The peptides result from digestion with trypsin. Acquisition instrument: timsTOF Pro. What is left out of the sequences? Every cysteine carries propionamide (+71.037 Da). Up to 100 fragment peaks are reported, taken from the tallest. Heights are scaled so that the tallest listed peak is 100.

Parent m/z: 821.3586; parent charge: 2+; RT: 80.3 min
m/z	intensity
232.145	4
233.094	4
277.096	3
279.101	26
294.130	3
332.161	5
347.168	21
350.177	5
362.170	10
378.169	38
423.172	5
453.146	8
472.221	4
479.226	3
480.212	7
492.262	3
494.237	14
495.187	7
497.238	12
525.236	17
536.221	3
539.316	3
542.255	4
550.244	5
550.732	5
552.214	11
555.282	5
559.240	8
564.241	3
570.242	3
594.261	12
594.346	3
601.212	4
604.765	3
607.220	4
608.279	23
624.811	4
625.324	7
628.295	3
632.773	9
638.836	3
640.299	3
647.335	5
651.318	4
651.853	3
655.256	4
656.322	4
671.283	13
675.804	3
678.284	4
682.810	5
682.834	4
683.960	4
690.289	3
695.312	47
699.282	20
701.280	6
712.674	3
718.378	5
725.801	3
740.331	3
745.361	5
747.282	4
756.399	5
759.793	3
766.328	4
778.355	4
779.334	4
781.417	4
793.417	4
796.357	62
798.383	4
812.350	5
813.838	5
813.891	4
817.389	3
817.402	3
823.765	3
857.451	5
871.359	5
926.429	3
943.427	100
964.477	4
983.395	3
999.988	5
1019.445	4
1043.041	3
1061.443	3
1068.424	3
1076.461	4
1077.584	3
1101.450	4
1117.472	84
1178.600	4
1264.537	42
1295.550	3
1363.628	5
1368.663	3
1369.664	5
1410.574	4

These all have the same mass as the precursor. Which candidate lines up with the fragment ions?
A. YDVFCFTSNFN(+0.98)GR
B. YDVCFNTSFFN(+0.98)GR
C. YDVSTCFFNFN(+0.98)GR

The peptide is YDVFCFTSNFN(+0.98)GR (A). b and y ions with a match: 19 for A, 14 for B and 12 for C.

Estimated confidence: 98%
Fragment annotation:
- y2, 232.145
- y3, 347.168
- y4, 494.237
- y5, 608.279
- y6, 695.312
- y7, 796.357
- y8, 943.427
- y8++, 472.221
- y9, 1117.472
- y9++, 559.240
- y10, 1264.537
- y10++, 632.773
- y11, 1363.628
- b2, 279.101
- b3, 378.169
- b4, 525.236
- b5, 699.282
- b10, 1295.550
- b11, 1410.574
- y6-NH3, 678.284
- y7-H2O, 778.355
- y7-NH3, 779.334
- y9-H2O++, 550.244
- y9-NH3++, 550.732
- a3, 350.177
- a4, 497.238
- a5, 671.283
- parent-H2O++, 812.350
- internal-DVF, 362.170
- internal-CFT, 423.172
- internal-DVFC, 536.221
- internal-FCFT, 570.242